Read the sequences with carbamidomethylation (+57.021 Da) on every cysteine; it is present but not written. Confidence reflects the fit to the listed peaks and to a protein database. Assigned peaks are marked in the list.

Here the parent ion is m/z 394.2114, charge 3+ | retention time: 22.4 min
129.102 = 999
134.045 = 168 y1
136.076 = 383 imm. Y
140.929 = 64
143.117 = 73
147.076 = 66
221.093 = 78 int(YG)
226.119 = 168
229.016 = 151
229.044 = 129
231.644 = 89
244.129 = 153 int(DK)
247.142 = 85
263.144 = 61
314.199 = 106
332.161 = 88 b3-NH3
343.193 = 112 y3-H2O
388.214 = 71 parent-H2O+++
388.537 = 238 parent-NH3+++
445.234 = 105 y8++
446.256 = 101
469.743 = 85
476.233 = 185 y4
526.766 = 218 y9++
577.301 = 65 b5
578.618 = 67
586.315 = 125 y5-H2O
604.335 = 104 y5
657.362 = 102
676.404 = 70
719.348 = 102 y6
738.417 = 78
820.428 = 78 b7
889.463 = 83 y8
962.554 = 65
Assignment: KYGIDKDKVD [confident, 99%]
PTMs: none
Monoisotopic mass: 1179.6136 Da
Precursor mass error: -1.0 ppm
Bond coverage: 7 of 9
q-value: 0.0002
Source protein: Src substrate cortactin (CTTN, Q14247)
Position in protein: 198-207
Organism: Homo sapiens
Precursor neutral mass: 1179.612 Da

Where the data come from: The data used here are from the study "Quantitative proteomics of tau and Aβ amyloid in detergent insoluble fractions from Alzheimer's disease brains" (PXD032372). Material from Homo sapiens was analysed. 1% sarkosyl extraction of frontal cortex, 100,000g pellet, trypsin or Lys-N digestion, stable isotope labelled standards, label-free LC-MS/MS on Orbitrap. The sample: material: frontal cortex; clinical group: Alzheimer's disease. Digest: Lys-N. The fragmentation method was HCD, and the measurements were made on Orbitrap Eclipse.